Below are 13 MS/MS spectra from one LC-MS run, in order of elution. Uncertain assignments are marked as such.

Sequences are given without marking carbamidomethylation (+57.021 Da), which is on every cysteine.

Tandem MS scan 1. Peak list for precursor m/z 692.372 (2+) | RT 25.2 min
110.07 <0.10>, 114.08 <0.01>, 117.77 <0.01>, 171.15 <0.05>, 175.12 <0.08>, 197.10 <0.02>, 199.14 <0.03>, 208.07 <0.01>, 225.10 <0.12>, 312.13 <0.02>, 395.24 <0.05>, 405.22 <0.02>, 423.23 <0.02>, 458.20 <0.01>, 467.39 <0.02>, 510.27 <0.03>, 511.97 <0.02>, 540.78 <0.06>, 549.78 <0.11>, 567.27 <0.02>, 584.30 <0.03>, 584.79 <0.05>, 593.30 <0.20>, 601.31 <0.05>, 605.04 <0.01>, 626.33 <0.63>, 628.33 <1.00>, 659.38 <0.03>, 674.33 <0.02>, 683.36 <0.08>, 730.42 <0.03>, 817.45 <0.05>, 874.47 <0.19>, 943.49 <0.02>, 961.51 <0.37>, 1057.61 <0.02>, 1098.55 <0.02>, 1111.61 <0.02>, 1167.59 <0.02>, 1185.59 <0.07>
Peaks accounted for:
175.12,y1 +R
659.38,y6
730.42,y7 +A
817.45,y8 +S
874.47,y9 +G
961.51,y10 +S
549.78,y11 2+ +H
1185.59,y12 +S
593.30,y12 2+
199.14,b2 +VV
423.23,b4 +SH
510.27,b5 +S
943.49,y10-H2O
540.78,y11-H2O 2+
1167.59,y12-H2O
584.30,y12-H2O 2+
584.79,y12-NH3 2+
405.22,b4-H2O
171.15,a2
395.24,a4
683.36,p-H2O 2+
197.10,int(SH-CO)
225.10,int(SH)
312.13,int(SHS)
110.07,imm(H)
Ranking: {"VVSHSGSAGLSQVR": 0.99}
Modified residues: none

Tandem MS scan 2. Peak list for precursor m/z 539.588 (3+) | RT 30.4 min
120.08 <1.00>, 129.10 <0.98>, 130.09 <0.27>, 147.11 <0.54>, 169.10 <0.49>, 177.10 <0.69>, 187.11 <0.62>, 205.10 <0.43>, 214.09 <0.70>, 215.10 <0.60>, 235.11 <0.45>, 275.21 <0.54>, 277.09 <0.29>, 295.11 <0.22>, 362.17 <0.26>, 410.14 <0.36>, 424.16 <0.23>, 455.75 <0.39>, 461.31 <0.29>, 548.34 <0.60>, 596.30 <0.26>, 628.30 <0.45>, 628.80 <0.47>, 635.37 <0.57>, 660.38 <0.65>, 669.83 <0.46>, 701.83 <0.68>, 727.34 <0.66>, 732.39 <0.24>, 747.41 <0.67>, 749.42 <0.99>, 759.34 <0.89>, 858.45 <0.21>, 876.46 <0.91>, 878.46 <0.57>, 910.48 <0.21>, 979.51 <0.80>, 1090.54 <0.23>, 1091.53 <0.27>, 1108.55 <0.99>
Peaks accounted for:
147.11,y1 +K
275.21,y2 +K
461.31,y4 +SV
548.34,y5 +S
635.37,y6 +S
749.42,y7 +N
878.46,y8 +E
979.51,y9 +T
1108.55,y10 +E
628.30,y11 2+ +M[Oxidation]
701.83,y12 2+ +F
759.34,y13 2+ +D
215.10,b2 +VD
362.17,b3 +F
129.10,y1-H2O
130.09,y1-NH3
732.39,y7-NH3
1090.54,y10-H2O
1091.53,y10-NH3
596.30,y11-CH4SO 2+
669.83,y12-CH4SO 2+
727.34,y13-CH4SO 2+
187.11,a2
277.09,int(M[Oxidation]E)
295.11,int(FM[Oxidation])
410.14,int(DFM[Oxidation])
424.16,int(FM[Oxidation]E)
120.08,imm(F)
628.80,y11 2+ M+1
Ranking: {"VDFM[Oxidation]ETENSSSVKK": 0.99}
Modified residues: oxidation on M4

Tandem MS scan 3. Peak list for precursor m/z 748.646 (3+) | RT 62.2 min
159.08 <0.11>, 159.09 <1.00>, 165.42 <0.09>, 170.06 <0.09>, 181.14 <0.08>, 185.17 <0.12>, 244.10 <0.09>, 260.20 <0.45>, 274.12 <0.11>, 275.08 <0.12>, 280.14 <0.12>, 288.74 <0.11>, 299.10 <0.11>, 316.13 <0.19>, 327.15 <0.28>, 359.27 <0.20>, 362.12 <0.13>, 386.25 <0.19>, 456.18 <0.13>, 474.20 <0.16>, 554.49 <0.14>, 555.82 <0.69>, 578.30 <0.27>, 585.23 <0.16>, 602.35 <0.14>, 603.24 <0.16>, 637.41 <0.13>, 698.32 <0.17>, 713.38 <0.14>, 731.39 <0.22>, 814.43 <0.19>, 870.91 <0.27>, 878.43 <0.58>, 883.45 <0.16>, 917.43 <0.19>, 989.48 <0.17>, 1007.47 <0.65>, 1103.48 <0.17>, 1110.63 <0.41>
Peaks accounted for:
260.20,y2 +LK
359.27,y3 +V
602.35,y5 +NE
731.39,y6 +E
878.43,y7 +M[Oxidation]
1007.47,y8 +E
474.20,b4
603.24,b5 +E
713.38,y6-H2O
814.43,y7-CH4SO
327.15,b3-H2O
456.18,b4-H2O
585.23,b5-H2O
698.32,b6-H2O
274.12,int(LC)
275.08,int(CN)
316.13,int(WE)
362.12,int(CNS)
159.09,imm(W)
Ranking: {"GTWEELCNSCEM[Oxidation]ENEVLK": 0.90}
Modified residues: oxidation on M12

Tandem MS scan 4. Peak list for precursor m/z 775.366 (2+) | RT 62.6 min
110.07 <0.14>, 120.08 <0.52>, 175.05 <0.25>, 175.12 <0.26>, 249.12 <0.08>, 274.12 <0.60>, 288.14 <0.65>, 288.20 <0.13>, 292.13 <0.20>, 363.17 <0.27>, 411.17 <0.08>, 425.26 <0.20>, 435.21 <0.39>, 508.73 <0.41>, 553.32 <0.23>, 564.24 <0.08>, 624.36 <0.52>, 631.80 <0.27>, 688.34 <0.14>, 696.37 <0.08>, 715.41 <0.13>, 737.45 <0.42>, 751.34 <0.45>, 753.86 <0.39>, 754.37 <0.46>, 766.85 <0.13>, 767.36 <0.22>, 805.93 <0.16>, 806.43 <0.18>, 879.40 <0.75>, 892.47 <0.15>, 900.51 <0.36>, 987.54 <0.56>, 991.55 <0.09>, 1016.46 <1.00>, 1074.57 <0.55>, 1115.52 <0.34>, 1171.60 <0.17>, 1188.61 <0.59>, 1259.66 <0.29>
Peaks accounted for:
175.12,y1 +R
751.34,y6
879.40,y7 +Q
1016.46,y8 +H
508.73,y8 2+
1115.52,y9 +V
631.80,y10 2+ +F
688.34,y11 2+ +L
175.05,b1 +[Carbamyl]-M
288.14,b2 +L
435.21,b3 +F
766.85,p-NH3 2+
110.07,imm(H)
120.08,imm(F)
767.36,p-NH3 2+ M+1
Ranking: {"[Carbamyl]-MLFVHQTSECVR": 0.99}
Modified residues: carbamylation on the N-terminus

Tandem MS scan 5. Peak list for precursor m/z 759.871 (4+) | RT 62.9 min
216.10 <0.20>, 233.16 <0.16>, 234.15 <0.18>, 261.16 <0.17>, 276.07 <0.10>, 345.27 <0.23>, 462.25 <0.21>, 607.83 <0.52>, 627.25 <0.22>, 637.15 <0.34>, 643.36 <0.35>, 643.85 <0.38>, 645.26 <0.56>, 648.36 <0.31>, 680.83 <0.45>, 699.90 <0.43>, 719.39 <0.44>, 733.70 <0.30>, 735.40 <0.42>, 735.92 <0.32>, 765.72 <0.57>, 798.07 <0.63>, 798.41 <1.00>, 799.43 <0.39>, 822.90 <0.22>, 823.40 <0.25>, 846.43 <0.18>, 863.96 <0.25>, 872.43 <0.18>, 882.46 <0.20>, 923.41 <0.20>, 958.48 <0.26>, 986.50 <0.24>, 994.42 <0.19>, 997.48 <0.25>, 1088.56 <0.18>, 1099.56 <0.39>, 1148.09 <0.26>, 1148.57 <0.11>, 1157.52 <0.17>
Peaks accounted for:
607.83,y12 2+
643.36,y13 2+ +A
699.90,y14 2+ +L
735.40,y15 2+ +A
799.43,y16 2+ +Q
863.96,y17 2+ +E
986.50,y20 2+ +GGM
1099.56,y22 2+ +PE
1148.09,y23 2+ +P
765.72,y23 3+
798.07,y24 3+ +P
216.10,b2 +SQ
645.26,b6
627.25,b6-H2O
643.85,y13 2+ M+1
798.41,y24 3+ M+1
Ranking: {"SQGDWAPPPEGGMEQALAGASSGRELGRPK": 0.90}
Modified residues: none

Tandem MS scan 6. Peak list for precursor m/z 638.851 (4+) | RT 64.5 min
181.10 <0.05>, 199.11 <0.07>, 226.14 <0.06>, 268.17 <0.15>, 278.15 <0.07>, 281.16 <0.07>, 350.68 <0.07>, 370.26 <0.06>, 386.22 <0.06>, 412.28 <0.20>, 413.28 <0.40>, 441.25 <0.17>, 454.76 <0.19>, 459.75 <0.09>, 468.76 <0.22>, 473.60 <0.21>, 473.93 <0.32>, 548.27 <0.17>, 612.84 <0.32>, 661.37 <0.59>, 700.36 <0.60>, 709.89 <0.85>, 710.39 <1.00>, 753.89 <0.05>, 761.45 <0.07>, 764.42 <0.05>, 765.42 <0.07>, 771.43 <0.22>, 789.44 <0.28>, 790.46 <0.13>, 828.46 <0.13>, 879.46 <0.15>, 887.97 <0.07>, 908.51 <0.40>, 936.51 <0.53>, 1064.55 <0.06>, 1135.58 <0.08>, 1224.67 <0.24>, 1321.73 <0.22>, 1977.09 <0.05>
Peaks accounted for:
700.36,y6
350.68,y6 2+
828.46,y7 +K
1224.67,y10 +PWL
612.84,y10 2+
1321.73,y11 +P
661.37,y11 2+
441.25,y11 3+
709.89,y12 2+ +P
473.60,y12 3+
789.44,b7
936.51,b8 +F
468.76,b8 2+
1064.55,y19-H2O 2+
771.43,b7-H2O
386.22,b7-H2O 2+
459.75,b8-H2O 2+
761.45,a7
908.51,a8
181.10,int(TP-H2O)
199.11,int(TP)
473.93,y12 3+ M+1
710.39,y12 2+ M+1
Ranking: {"LHRTPPSFPTPPPWLKPGELER": 0.90}
Modified residues: none

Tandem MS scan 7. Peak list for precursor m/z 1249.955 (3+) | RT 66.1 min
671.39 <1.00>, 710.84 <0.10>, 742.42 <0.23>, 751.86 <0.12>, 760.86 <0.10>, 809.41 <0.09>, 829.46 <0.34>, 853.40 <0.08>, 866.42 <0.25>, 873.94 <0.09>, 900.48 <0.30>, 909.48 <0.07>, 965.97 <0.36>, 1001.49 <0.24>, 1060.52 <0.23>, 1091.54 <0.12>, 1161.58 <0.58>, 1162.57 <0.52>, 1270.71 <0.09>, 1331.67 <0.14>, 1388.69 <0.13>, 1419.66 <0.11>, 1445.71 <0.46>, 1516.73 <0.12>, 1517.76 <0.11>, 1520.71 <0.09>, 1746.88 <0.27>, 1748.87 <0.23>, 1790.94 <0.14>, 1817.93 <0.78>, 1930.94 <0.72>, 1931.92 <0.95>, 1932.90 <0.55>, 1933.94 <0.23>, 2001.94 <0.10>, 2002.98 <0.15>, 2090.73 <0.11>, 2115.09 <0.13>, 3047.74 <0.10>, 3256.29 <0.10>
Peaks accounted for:
671.39,y6
742.42,y7 +A
829.46,y8 +S
900.48,y9 +A
1060.52,y10 +C
1161.58,y11 +T
1331.67,y13 +GL
1388.69,y14 +G
1445.71,y15 +G
1516.73,y16 +A
1930.94,y20
965.97,y20 2+
2001.94,y21 +A
2115.09,y22 +L
866.42,b7
1091.54,b9 +PQ
1162.57,b10 +A
1419.66,b13 +GEA
1520.71,b14 +T
760.86,b14 2+
1746.88,b16 +LL
873.94,b16 2+
1817.93,b17 +A
909.48,b17 2+
1001.49,b19 2+ +PS
751.86,b14-H2O 2+
Ranking: {"YRVLSSCPQAGEATLLAPSTEAGGGLTCASAPQGTLR": 0.99}
Modified residues: only the fixed ones

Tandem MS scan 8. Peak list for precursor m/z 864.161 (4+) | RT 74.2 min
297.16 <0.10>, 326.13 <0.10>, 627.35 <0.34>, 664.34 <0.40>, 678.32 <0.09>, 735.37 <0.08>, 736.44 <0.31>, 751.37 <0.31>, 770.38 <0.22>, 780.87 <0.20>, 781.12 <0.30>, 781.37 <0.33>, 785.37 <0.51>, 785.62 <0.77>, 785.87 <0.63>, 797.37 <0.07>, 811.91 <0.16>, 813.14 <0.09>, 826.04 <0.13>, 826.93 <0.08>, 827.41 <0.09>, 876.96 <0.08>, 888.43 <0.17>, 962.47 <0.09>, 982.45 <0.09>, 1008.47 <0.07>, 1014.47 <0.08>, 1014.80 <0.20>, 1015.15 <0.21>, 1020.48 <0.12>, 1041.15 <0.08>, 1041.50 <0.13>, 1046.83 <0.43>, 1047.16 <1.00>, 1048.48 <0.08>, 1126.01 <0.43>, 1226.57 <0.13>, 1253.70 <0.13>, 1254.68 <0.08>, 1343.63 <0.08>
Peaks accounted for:
664.34,y6
751.37,y7 +S
888.43,y8 +H
811.91,y14 2+
962.47,y16 2+ +WD
1126.01,y19 2+ +PDD
1014.47,y27 3+
1046.83,y28 3+ +P
785.37,y28 4+
1226.57,b22 2+
297.16,b3-H2O
785.62,y28 4+ M+1
785.87,y28 4+ M+2
1014.80,y27 3+ M+1
1047.16,y28 3+ M+1
Ranking: {"VSQPPGTTSFSLPDDWDNRTSYLHSPFSTGR at M+1": 0.90}
Modified residues: none

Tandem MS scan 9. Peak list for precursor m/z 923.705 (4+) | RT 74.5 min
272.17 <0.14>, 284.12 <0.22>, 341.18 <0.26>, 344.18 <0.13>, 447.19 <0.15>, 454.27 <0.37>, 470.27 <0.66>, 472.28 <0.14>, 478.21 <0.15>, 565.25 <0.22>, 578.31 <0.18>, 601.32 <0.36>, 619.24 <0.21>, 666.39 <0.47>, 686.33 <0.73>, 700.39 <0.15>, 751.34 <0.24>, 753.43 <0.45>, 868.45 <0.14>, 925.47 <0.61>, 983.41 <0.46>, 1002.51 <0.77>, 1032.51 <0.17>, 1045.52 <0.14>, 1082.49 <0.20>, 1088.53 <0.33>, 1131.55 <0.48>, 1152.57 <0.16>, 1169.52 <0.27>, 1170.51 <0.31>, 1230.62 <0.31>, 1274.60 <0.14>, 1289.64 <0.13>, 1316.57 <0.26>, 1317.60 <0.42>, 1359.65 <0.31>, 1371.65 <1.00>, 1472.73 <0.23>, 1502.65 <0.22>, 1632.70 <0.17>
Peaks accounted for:
272.17,y2 +PR
470.27,y4 +PT
666.39,y6 +PV
753.43,y7 +S
868.45,y8 +D
925.47,y9 +G
1088.53,y10 +Y
1274.60,y12 +GE
1371.65,y13 +P
686.33,y13 2+
1032.51,b10
1152.57,b23-NH3 2+
284.12,int(PGE)
447.19,int(PGEY)
619.24,int(PGEYGD)
Ranking: {"SQEM[Oxidation]VTGGILGPGNHLLDSPSLTPGEYGDSPVPTPR": 0.90}
Modified residues: oxidation on M4

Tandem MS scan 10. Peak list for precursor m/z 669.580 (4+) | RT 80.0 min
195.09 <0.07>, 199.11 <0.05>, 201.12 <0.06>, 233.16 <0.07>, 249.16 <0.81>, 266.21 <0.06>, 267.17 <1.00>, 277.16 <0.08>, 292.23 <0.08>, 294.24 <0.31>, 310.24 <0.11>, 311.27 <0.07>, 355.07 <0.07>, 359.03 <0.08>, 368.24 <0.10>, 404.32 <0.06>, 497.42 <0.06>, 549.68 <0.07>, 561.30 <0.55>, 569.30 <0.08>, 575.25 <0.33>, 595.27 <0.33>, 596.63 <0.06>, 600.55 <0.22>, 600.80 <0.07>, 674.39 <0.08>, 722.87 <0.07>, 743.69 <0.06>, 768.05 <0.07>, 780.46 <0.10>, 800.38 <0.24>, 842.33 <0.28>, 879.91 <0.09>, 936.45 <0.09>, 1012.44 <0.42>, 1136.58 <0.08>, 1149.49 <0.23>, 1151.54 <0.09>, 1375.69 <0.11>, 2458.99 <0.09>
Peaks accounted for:
595.27,y4
842.33,y6 +SC
1012.44,y8 +GL
1149.49,y9 +H
575.25,y9 2+
1375.69,y11 +LI
277.16,b2 +YL
249.16,a2
Ranking: {"YLPTDTLLNHMLIHGLSCPYCR at M+1": 0.65, "YLPTDTLLN[Deamidated]HMLIHGLSCPYCR": 0.20}

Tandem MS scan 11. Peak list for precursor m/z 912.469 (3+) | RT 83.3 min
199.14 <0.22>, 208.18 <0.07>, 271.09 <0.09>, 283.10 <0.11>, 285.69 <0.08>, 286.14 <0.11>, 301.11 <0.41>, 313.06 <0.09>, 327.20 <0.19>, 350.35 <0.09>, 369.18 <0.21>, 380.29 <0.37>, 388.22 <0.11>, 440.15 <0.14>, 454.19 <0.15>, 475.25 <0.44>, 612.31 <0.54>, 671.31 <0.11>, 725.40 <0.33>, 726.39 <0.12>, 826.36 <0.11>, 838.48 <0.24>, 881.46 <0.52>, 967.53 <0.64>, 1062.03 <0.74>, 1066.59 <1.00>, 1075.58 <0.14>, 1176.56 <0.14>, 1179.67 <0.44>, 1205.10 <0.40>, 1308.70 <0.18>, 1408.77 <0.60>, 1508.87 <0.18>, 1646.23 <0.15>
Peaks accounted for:
388.22,y4
475.25,y5 +S
612.31,y6 +H
725.40,y7 +L
838.48,y8 +I
967.53,y9 +E
1066.59,y10 +V
1179.67,y11 +I
1408.77,y13 +TQ
1062.03,y20 2+
199.14,b2 +VV
327.20,b3 +Q
286.14,int(GDI)
301.11,int(QGD)
Ranking: {"VVQGDIGEANEDVTQIVEILHSGPSK at M+1": 0.90}
Modified residues: none

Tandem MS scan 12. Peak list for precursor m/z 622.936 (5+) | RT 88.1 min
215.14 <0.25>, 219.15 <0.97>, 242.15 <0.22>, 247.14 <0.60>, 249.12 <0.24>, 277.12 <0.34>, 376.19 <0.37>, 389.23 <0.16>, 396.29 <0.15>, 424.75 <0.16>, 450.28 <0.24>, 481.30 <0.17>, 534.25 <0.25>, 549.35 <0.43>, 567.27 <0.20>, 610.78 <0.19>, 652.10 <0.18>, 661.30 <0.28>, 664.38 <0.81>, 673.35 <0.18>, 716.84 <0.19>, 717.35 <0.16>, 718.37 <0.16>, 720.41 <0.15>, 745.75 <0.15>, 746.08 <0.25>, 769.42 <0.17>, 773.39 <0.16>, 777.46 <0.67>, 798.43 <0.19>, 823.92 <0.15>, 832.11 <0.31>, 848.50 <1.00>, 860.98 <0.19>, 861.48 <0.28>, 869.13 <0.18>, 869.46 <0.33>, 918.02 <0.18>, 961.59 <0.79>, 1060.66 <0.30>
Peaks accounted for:
450.28,y3 +FRK
549.35,y4 +V
664.38,y5 +D
777.46,y6 +L
389.23,y6 2+
848.50,y7 +A
424.75,y7 2+
961.59,y8 +L
481.30,y8 2+
1060.66,y9 +V
860.98,y15 2+
745.75,y19 3+
769.42,y20 3+ +A
798.43,y21 3+ +S
832.11,y22 3+ +T
247.14,b2 +VF
376.19,b3 +E
219.15,a2
242.15,int(LQ)
249.12,int(FE-CO)
277.12,int(FE)
746.08,y19 3+ M+1
861.48,y15 2+ M+1
Ranking: {"VFELQTSACQILHGHTDIVLALDVFRK": 0.99}
Modified residues: only the fixed ones

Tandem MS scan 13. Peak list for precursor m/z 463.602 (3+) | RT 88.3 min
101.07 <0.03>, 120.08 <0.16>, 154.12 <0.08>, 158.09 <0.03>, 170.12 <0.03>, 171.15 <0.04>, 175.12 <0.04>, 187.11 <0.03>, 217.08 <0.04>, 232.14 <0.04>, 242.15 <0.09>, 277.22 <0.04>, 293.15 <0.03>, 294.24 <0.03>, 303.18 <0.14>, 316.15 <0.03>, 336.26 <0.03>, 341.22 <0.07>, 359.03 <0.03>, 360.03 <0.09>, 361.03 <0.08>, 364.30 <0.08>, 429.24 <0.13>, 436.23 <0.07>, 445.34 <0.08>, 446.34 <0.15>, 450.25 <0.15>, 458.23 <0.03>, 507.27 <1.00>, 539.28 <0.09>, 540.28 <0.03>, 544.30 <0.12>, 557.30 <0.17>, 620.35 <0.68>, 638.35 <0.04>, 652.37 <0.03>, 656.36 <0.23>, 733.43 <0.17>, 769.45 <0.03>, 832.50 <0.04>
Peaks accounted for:
175.12,y1 +R
232.14,y2 +G
303.18,y3 +A
450.25,y4 +F
507.27,y5 +G
620.35,y6 +L
733.43,y7 +L
832.50,y8 +V
187.11,b2 +VS
316.15,b3 +E
429.24,b4 +L
557.30,b5 +Q
656.36,b6 +V
769.45,b7 +L
158.09,y1-NH3
539.28,b5-H2O
638.35,b6-H2O
217.08,int(SE)
242.15,int(LQ)
341.22,int(LQV)
458.23,int(SELQ)
101.07,imm(Q)
120.08,imm(F)
Ranking: {"VSELQVLLGFAGR": 0.99}
Modified residues: none

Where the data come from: Derived from Homo sapiens. The sample: strain: U2OS; treatment: hydroxyurea; time: 2 h; extract: His10-SUMO-2 conjugate purification (denaturing). Proteins were proteolysed with trypsin. Fragmentation type: HCD.